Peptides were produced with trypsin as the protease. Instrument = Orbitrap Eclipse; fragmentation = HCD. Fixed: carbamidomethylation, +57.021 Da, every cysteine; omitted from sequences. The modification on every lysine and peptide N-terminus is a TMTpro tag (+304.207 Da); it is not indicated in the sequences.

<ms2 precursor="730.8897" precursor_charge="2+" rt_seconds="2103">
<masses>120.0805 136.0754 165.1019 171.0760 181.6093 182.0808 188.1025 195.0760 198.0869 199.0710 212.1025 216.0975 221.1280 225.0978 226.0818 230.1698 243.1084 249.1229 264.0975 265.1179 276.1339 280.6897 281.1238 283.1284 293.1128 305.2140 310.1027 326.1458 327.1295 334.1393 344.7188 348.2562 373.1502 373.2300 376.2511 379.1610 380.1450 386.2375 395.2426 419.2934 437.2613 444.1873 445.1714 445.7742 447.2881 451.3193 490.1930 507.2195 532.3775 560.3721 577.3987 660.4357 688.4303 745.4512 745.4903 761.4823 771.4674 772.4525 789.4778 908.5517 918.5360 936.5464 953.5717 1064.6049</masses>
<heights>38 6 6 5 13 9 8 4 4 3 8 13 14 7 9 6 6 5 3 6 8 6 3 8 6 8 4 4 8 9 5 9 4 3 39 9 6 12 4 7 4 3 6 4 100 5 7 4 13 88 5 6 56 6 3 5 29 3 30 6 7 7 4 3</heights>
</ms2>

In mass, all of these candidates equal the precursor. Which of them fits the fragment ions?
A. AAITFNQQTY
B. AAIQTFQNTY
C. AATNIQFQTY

The answer is B, AAIQTFQNTY. Series b and y, matched ions: 5 for A, 9 for B and 4 for C.

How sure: very high
Peak annotations: immonium F (120.0805) | immonium Y (136.0754) | y1 (182.0808) | internal NT-CO (188.1025) | internal NT-H2O (198.0869) | internal NT (216.0975) | internal TF-CO (221.1280) | internal QN (243.1084) | internal TF (249.1229) | y2-H2O (265.1179) | internal FQ (276.1339) | y2 (283.1284) | cleaved tag (305.2140) | a1 (348.2562) | b1 (376.2511) | y3-H2O (379.1610) | y3-NH3 (380.1450) | a2 (419.2934) | b2 (447.2881) | y4-H2O (507.2195) | a3 (532.3775) | b3 (560.3721) | a4 (660.4357) | b4 (688.4303) | a5 (761.4823) | b5-H2O (771.4674) | b5-NH3 (772.4525) | b5 (789.4778) | a6 (908.5517) | b6-H2O (918.5360) | b6 (936.5464) | b7 (1064.6049)